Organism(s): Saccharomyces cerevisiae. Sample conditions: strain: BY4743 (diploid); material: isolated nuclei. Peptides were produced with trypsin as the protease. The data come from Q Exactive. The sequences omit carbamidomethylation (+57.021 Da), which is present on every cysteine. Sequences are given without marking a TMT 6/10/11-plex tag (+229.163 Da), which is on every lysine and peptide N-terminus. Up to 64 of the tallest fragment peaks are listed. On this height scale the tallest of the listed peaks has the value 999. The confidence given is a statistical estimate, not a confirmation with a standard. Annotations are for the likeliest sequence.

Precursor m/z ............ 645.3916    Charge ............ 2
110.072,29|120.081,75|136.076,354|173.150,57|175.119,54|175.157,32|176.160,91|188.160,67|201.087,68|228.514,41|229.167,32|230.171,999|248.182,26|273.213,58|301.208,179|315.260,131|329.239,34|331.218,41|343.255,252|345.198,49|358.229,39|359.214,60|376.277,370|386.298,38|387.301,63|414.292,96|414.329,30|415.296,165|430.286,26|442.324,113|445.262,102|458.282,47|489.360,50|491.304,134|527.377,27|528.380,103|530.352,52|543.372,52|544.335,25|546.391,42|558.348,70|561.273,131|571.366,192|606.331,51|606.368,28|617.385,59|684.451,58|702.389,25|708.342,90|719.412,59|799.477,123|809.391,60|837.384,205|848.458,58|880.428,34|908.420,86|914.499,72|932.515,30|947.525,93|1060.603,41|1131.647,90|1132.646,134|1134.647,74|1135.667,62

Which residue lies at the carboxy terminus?
It is lysine (K).

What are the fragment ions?
- 230.171: whole tag
- 315.260: a1
- 343.255: b1
- 376.277: y1
- 414.329: a2
- 442.324: b2
- 491.304: y2
- 543.372: a3
- 571.366: b3
- 606.331: y3
- 684.451: b4
- 702.389: y4-NH3
- 719.412: y4
- 799.477: b5
- 848.458: y5
- 914.499: b6
- 947.525: y6

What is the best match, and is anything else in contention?
LVELDDK
Probability correct: 0.98
Lower-ranked matches: none in contention

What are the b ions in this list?
b1, b2, b3, b4, b5 and b6.

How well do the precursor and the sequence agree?
Error +3.3 ppm vs. calculated m/z 645.3895.